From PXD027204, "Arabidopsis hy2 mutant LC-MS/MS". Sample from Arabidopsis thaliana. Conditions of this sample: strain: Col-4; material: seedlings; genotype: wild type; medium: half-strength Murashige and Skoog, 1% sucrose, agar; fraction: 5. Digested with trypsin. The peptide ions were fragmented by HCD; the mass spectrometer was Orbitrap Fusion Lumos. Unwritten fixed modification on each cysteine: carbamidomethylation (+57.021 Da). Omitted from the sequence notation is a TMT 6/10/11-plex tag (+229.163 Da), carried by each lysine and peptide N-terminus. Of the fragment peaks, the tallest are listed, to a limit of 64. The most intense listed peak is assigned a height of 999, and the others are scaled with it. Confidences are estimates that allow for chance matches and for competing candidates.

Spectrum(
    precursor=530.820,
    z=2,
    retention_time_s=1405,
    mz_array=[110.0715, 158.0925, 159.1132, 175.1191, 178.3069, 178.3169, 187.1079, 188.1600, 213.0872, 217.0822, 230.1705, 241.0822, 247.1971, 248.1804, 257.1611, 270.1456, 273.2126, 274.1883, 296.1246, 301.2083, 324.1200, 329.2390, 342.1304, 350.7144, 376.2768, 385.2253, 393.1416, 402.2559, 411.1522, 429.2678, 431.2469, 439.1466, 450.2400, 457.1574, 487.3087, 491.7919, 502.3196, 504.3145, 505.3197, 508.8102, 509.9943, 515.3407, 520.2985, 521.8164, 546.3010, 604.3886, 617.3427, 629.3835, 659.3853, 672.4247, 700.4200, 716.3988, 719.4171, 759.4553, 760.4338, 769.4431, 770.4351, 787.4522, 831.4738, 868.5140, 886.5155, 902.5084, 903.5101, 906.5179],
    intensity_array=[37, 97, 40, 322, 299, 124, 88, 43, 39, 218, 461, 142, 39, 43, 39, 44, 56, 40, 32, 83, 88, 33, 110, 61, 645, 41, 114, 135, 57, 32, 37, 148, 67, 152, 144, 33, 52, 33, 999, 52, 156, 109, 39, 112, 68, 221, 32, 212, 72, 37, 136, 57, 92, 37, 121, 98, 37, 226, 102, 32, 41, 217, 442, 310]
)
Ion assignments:
tag ion: 230.1705
y1: 175.1191
b6: 787.4522
b4: 629.3835
b5: 700.4200
b2: 402.2559
y7: 760.4338
prec-H2O++: 521.8164
b3: 515.3407
b6-H2O: 769.4431
y1-NH3: 158.0925
b1: 301.2083
y6: 659.3853
y5: 546.3010
a1: 273.2126
b7: 886.5155
y2: 274.1883
y2-NH3: 257.1611
a5: 672.4247
a6: 759.4553
b7-H2O: 868.5140
Candidate sequences: {"ATINASVR": 0.99}
Modified residues: only the fixed ones
Molecular formula: C42[13C]4H82N13[15N]O14
Calculated monoisotopic mass: 1059.6239 Da
Share of listed intensity explained: 30%